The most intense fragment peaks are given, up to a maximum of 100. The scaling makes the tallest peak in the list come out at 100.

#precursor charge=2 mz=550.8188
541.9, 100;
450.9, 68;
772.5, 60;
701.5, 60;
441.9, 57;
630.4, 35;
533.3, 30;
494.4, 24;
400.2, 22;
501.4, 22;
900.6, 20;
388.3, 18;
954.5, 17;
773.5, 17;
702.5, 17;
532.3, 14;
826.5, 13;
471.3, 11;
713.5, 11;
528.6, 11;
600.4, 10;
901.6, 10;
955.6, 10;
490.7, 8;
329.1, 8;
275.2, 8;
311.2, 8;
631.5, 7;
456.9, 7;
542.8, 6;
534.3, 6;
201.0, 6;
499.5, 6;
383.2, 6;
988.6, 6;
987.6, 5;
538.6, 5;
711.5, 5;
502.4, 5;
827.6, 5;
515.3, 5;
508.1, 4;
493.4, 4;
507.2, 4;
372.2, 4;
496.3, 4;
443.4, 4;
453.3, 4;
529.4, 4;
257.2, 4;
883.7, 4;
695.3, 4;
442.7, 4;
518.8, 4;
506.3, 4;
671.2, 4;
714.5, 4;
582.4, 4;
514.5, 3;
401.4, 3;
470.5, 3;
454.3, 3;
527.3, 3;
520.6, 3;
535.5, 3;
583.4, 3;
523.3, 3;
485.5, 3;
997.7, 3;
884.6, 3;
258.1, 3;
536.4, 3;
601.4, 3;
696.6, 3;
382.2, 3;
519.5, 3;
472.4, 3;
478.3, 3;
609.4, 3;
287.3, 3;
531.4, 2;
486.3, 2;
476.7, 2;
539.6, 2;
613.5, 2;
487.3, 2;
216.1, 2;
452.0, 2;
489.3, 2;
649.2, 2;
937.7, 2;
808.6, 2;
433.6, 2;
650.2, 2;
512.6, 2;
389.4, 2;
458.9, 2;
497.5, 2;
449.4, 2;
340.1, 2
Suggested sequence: LSQAAEILQK
Assignment confidence: near certain
Other contenders: none in contention
Elemental formula: C48H85N13O16 | Error: -0.6 ppm | Explained intensity: 72% | Backbone bonds with an ion: 9 of 9 | Neutral mass: 1099.623 Da
Assigned peaks:
- 257.2: y2-18
- 275.2: y2
- 311.2: b3-18
- 329.1: b3
- 382.2: b4-18
- 383.2: b4-17
- 388.3: y3
- 389.4: y3 isotope
- 400.2: b4
- 401.4: b4 isotope
- 441.9: y8-18^2+
- 450.9: y8^2+
- 453.3: b5-18
- 471.3: b5
- 472.4: b5 isotope
- 494.4: y9^2+
- 501.4: y4
- 502.4: y4 isotope
- 541.9: precursor-18^2+
- 582.4: b6-18
- 600.4: b6
- 601.4: b6 isotope
- 630.4: y5
- 631.5: y5 isotope
- 701.5: y6
- 702.5: y6 isotope
- 713.5: b7
- 714.5: b7 isotope
- 772.5: y7
- 773.5: y7 isotope
- 826.5: b8
- 827.6: b8 isotope
- 900.6: y8
- 901.6: y8 isotope
- 954.5: b9
- 955.6: b9 isotope
- 987.6: y9

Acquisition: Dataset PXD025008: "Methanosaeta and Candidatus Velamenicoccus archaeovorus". Conditions of this sample: run type: fraction series; organism: Methanosaeta and Candidatus Velamenicoccus archaeovorus (enrichment culture); material: cells; medium: methanogenic medium with limonene as carbon source; fraction: gel slice 01. The peptides come from proteins digested with trypsin. For these measurements the instrument was LTQ Orbitrap Velos and fragmentation was done by CID. Expect fragment mass errors of up to 0.5 m/z.